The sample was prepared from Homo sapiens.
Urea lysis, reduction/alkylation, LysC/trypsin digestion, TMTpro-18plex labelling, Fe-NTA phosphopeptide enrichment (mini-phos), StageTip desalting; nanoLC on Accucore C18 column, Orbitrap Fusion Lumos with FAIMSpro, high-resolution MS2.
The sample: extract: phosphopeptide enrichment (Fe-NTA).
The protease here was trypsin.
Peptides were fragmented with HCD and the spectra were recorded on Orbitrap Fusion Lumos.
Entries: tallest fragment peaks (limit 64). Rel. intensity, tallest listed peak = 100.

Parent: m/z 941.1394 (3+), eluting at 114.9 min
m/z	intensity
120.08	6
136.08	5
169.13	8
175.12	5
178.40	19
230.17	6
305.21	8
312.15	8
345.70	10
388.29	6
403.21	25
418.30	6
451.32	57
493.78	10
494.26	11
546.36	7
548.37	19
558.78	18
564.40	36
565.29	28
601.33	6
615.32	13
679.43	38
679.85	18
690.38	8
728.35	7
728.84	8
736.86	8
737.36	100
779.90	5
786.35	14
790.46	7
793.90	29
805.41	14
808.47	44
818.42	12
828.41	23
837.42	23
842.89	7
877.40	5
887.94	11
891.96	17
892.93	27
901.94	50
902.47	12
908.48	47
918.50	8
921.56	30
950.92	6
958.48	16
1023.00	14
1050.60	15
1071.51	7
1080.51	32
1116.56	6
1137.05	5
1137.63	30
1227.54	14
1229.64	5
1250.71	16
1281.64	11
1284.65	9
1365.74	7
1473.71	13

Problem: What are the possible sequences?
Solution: (tmtpro)-RNDDIS(ph)ELEDLSELEDLK(tmtpro) - secure, 99%

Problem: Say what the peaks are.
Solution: 451.32 (y1), 564.40 (y2), 679.43 (y3), 808.47 (y4), 921.56 (y5), 1050.60 (y6), 1137.63 (y7), 1250.71 (y8), 1365.74 (y9), 690.38 (b3), 345.70 (b3^2), 805.41 (b4), 403.21 (b4^2), 918.50 (b5), 728.84 (b9^2), 786.35 (b10^2), 842.89 (b11^2), 950.92 (b13^2), 790.46 (y4-H2O), 494.26 (b6-H3PO4^2), 1116.56 (b7-H3PO4), 558.78 (b7-H3PO4^2), 1229.64 (b8-H3PO4), 615.32 (b8-H3PO4^2), 679.85 (b9-H3PO4^2), 1473.71 (b10-H3PO4), 737.36 (b10-H3PO4^2), 793.90 (b11-H3PO4^2), 837.42 (b12-H3PO4^2), 877.40 (b12-H2O^2), 901.94 (b13-H3PO4^2), 958.48 (b14-H3PO4^2), 1023.00 (b15-H3PO4^2), 1080.51 (b16-H3PO4^2), 1137.05 (b17-H3PO4^2), 908.48 (precursor-H3PO4^3), 305.21 (whole tag)

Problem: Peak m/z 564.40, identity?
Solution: For m/z 564.40, the assignment is y2: the last 2 residues (LK), charge 1+.

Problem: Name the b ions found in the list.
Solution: b3, b4, b5, b9, b10, b11 and b13.

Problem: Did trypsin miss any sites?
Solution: Yes, 1: after R1.